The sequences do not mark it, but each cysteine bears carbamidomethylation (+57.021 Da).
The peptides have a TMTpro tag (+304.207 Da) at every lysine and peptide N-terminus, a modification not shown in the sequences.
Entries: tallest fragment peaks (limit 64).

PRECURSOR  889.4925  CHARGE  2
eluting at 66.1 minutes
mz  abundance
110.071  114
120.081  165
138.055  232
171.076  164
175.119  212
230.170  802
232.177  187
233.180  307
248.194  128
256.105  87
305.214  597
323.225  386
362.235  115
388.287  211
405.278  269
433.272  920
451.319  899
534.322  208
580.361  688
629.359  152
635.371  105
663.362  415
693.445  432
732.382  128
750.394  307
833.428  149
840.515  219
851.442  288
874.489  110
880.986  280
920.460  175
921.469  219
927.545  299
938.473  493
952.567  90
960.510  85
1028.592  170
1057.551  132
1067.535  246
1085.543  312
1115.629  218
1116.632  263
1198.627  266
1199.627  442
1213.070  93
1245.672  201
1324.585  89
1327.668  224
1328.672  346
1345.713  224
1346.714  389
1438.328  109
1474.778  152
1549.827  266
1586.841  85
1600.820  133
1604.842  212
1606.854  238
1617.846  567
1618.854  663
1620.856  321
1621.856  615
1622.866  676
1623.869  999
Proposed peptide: QTESTSFLEK
Confidence: high, 99%
Formula: C66[13C]14H130N14[15N]4O26 | Calculated monoisotopic mass: 1776.9755 Da | Error: -2.8 ppm | Intensity explained: 49% | Bond coverage: 9 of 9 | Protein: Proteasome subunit alpha type-6 (PSMA6, P60900) | Location: 172-181 | Order not fixed by the main ion series: none
Interpreted peaks:
| m/z | ion |
|---|---|
| 120.08 | F immonium |
| 305.21 | cleaved tag |
| 405.28 | a_1+ |
| 433.27 | b_1+ |
| 451.32 | y_1+ |
| 534.32 | b_2+ |
| 580.36 | y_2+ |
| 635.37 | a_3+ |
| 663.36 | b_3+ |
| 693.45 | y_3+ |
| 732.38 | b_4-H2O+ |
| 750.39 | b_4+ |
| 833.43 | b_5-H2O+ |
| 840.52 | y_4+ |
| 851.44 | b_5+ |
| 880.99 | p-NH3++ |
| 920.46 | b_6-H2O+ |
| 927.55 | y_5+ |
| 938.47 | b_6+ |
| 1028.59 | y_6+ |
| 1057.55 | a_7+ |
| 1067.54 | b_7-H2O+ |
| 1085.54 | b_7+ |
| 1115.63 | y_7+ |
| 1116.63 | y_7+ isotope |
| 1198.63 | b_8+ |
| 1327.67 | b_9+ |
| 1328.67 | b_9+ isotope |
| 1345.71 | y_9+ |

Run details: Organism(s): Homo sapiens. Proteolysis: trypsin. Fragmentation by HCD; spectra measured on Orbitrap Exploris 480.